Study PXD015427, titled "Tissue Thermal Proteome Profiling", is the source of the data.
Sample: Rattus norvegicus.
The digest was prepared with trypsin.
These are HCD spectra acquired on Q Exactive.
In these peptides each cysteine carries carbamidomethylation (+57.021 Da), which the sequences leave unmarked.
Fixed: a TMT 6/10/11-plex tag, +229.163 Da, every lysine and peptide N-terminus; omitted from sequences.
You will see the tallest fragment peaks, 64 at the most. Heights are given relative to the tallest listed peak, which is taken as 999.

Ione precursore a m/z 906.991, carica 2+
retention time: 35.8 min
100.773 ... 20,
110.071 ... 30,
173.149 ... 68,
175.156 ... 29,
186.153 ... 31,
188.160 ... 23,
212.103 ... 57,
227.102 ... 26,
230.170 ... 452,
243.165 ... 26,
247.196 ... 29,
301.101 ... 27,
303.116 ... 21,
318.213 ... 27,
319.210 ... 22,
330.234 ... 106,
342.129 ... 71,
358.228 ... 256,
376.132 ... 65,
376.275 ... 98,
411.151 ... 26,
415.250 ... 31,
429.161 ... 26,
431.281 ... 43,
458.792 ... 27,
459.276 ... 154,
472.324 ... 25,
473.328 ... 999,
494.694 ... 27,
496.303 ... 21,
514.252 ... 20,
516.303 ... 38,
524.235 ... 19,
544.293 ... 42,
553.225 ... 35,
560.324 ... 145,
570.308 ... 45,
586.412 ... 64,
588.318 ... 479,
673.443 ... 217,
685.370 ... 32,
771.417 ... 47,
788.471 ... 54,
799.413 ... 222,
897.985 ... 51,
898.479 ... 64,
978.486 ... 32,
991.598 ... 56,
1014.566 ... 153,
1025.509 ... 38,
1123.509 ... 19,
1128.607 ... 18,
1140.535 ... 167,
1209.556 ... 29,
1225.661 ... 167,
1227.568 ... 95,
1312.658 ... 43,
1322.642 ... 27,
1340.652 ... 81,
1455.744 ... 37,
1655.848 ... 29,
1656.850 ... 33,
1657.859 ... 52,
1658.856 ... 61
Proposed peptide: QTEPNPEDSLPK
Estimated probability: 0.99
Formula: C73[13C]8H131N17[15N]2O27
Backbone bonds with an ion: 10 of 11
Protein's organism: Rattus norvegicus
Observed mass: 1811.967 Da
Stretches of unproven order: P6-E7
Fragment annotation: 212.103: PN internal, 227.102: EP internal, 230.170: tag ion, 330.234: a1, 342.129: PED internal, 358.228: b1, 376.275: y1, 429.161: PEDS internal, 431.281: a2, 459.276: b2, 473.328: y2, 553.225: PNPED internal, 560.324: a3, 570.308: b3-H2O, 586.412: y3, 588.318: b3, 673.443: y4, 685.370: b4, 771.417: a5, 788.471: y5, 799.413: b5, 897.985: prec-H2O^2, 898.479: prec-NH3^2, 1014.566: y7, 1025.509: b7, 1123.509: b8-NH3, 1128.607: y8, 1140.535: b8, 1209.556: b9-H2O, 1225.661: y9, 1227.568: b9, 1312.658: a10, 1322.642: b10-H2O, 1340.652: b10, 1455.744: y11